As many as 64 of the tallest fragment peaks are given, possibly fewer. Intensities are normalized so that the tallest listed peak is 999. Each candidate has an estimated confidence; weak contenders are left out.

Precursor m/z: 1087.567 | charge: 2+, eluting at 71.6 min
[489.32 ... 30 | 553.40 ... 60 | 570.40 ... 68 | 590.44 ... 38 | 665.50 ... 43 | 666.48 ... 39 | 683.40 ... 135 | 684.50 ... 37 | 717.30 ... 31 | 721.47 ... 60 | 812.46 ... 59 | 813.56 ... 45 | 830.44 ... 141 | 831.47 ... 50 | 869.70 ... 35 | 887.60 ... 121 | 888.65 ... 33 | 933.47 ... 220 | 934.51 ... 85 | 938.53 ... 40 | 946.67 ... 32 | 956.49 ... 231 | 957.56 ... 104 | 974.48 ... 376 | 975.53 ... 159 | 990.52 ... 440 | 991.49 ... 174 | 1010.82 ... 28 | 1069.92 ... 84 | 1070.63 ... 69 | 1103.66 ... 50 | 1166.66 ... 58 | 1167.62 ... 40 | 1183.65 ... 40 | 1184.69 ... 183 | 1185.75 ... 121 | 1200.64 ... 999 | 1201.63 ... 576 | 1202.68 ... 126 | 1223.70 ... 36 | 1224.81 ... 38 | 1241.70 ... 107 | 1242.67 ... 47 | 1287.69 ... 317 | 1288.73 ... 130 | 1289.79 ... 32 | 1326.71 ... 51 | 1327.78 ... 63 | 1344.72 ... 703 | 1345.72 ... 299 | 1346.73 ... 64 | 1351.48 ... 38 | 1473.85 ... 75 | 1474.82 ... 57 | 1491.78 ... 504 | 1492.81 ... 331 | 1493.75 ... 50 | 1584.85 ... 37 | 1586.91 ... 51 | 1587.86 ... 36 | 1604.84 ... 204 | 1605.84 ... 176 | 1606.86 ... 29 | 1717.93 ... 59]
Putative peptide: AGVTQIIFGSPLGPDMTNSIR, probability 99%
Explained intensity: 88%; Backbone bonds with an ion: 12 of 20; Precursor neutral mass: 2173.119 Da; Residues whose order the peaks leave open: A1-Q5, P14-D15, N18-R21
Fragment assignments: {"489.32": "y4", "553.40": "b6-NH3", "570.40": "b6", "590.44": "y5", "665.50": "b7-H2O", "683.40": "b7", "684.50": "b7 isotope", "721.47": "y6", "812.46": "b8-H2O", "830.44": "b8", "831.47": "b8 isotope", "887.60": "b9", "888.65": "b9 isotope", "933.47": "y8", "934.51": "y8 isotope", "956.49": "b10-H2O", "974.48": "b10", "975.53": "b10 isotope", "990.52": "y9", "991.49": "y9 isotope", "1103.66": "y10", "1166.66": "b12-H2O", "1183.65": "y11-NH3", "1184.69": "b12", "1185.75": "b12 isotope", "1200.64": "y11", "1201.63": "y11 isotope", "1223.70": "b13-H2O", "1224.81": "b13-NH3", "1241.70": "b13", "1242.67": "b13 isotope", "1287.69": "y12", "1288.73": "y12 isotope", "1326.71": "y13-H2O", "1344.72": "y13", "1345.72": "y13 isotope", "1473.85": "y14-H2O", "1491.78": "y14", "1492.81": "y14 isotope", "1584.85": "b16", "1586.91": "y15-H2O", "1604.84": "y15", "1605.84": "y15 isotope", "1717.93": "y16"}

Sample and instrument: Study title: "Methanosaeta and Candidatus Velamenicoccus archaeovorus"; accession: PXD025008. Experimental condition: run type: fraction series; organism: Methanosaeta and Candidatus Velamenicoccus archaeovorus (enrichment culture); material: cells; medium: methanogenic medium with limonene as carbon source; fraction: gel slice 10. Protease: trypsin. How were the spectra acquired? On LTQ Orbitrap Velos, using CID. Low-resolution MS/MS; allow 0.5 m/z on fragment masses.